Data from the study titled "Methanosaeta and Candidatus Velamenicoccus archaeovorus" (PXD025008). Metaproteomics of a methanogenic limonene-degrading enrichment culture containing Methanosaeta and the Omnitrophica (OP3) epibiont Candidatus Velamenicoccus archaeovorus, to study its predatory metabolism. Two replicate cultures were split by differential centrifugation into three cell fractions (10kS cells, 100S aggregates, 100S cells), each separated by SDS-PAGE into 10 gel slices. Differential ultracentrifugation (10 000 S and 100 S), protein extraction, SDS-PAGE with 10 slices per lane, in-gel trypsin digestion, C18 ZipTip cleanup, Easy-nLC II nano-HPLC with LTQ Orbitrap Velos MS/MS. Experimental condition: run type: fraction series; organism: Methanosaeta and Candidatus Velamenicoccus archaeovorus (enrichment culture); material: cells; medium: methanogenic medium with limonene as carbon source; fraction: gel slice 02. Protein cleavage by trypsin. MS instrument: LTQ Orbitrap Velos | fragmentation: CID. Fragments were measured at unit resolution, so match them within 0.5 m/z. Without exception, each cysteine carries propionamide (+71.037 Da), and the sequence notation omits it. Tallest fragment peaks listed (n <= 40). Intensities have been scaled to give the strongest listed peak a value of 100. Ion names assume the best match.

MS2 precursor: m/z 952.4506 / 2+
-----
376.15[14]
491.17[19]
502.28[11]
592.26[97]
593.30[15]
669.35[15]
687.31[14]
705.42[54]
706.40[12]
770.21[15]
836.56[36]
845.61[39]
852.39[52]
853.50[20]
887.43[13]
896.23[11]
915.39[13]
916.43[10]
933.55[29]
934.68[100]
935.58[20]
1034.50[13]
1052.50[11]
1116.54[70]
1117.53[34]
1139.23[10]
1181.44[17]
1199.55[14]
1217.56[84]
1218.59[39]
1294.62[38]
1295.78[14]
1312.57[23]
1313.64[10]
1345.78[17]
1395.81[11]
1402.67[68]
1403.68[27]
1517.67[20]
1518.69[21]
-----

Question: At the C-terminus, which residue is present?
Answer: Lysine (K).

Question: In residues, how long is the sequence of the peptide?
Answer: 17 amino acid residues.

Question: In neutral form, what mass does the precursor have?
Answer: In daltons, 1902.887, from (m/z − 1.00728) × 2.

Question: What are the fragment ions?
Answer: 376.15 = y3 +NDK, 491.17 = y4 +D, 592.26 = y5 +T, 705.42 = y6 +I, 852.39 = y7 +F, 1116.54 = y9 +YT, 1217.56 = y10 +T, 1345.78 = y11 +Q, 1402.67 = y12 +G, 1517.67 = y13 +D, 845.61 = y15²⁺ +AT, 896.23 = y16²⁺ +T, 502.28 = b5, 687.31 = b7 +GQ, 1052.50 = b10 +TYT, 1199.55 = b11 +F, 1312.57 = b12 +I, 836.56 = y15-H2O²⁺, 669.35 = b7-H2O, 1034.50 = b10-H2O, 1294.62 = b12-H2O, 593.30 = y5 M+1, 706.40 = y6 M+1, 853.50 = y7 M+1, 1117.53 = y9 M+1, 1218.59 = y10 M+1, 1295.78 = b12-H2O M+1, 1313.64 = b12 M+1, 1403.68 = y12 M+1, 1518.69 = y13 M+1

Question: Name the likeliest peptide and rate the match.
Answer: LTATDGQTYTFITDNDK
Confidence in the match: confident, 99%

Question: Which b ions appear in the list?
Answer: b5, b7, b10, b11 and b12.

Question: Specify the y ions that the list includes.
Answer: y3, y4, y5, y6, y7, y9, y10, y11, y12, y13, y15 and y16.